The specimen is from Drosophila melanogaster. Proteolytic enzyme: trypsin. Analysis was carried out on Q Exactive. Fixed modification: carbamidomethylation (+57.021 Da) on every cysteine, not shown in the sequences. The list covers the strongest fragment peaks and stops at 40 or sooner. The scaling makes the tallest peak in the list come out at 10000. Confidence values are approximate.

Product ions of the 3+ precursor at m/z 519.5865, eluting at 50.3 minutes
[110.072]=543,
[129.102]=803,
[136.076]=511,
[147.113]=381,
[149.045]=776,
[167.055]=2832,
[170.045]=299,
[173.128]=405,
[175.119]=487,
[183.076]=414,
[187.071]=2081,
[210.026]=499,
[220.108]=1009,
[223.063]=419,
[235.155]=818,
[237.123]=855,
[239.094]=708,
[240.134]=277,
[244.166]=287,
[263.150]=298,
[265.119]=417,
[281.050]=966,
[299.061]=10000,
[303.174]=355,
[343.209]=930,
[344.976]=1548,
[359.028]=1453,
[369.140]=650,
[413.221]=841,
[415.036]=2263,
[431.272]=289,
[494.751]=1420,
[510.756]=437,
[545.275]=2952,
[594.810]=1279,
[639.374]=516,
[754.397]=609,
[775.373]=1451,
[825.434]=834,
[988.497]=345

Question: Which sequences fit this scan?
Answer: (-17.03)-QAGEVTYADAHKQR, high, 99%

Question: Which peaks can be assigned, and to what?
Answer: 110.072 (immonium H), 136.076 (immonium Y), 175.119 (y1), 183.076 (b2), 303.174 (y2), 369.140 (b4), 413.221 (y7 2+), 431.272 (y3), 494.751 (y8 2+), 545.275 (y9 2+), 594.810 (y10 2+), 639.374 (y5), 754.397 (y6), 825.434 (y7), 988.497 (y8)

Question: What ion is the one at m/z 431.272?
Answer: Ion y3 is the peak at m/z 431.272: the last 3 residues (KQR), charge 1+.

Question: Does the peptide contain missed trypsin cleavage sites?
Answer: 1, located after K12.